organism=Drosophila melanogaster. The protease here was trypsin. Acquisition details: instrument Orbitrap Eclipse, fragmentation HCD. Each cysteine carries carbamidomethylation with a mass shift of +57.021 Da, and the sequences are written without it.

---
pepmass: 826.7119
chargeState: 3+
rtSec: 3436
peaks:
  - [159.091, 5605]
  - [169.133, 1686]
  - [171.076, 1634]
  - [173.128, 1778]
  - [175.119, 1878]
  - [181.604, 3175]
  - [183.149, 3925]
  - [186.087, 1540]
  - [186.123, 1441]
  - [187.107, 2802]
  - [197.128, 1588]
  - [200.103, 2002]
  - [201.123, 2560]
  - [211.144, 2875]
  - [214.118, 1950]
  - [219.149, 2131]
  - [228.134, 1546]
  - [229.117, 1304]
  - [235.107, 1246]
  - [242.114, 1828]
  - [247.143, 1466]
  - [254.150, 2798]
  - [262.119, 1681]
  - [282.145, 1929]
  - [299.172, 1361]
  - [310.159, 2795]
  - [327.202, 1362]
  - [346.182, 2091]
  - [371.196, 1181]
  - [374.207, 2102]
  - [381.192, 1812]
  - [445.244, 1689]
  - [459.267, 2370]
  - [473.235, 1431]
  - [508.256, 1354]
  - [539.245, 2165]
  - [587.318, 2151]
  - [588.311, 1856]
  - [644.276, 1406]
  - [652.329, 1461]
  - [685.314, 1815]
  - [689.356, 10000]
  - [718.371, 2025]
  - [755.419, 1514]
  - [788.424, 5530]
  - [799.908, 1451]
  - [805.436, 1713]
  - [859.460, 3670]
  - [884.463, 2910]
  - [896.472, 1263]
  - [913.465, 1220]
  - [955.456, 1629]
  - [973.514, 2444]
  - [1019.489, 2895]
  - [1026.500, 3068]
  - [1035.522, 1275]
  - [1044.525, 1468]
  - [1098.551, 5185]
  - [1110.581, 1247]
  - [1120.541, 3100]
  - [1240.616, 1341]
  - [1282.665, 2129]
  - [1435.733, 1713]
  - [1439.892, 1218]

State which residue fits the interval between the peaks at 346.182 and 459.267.
The peaks are 113.085 apart, matching leucine or isoleucine (L/I) with residue mass 113.084.

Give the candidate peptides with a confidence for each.
GFGFVCFNAASEATCAVTELNGR (99%)

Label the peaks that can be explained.
175.119 [y1 +R], 346.182 [y3 +NG], 459.267 [y4 +L], 588.311 [y5 +E], 689.356 [y6 +T], 788.424 [y7 +V], 859.460 [y8 +A], 1019.489 [y9 +C], 1120.541 [y10 +T], 262.119 [b3 +GFG], 508.256 [b5 +FV]

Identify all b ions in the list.
b3 and b5.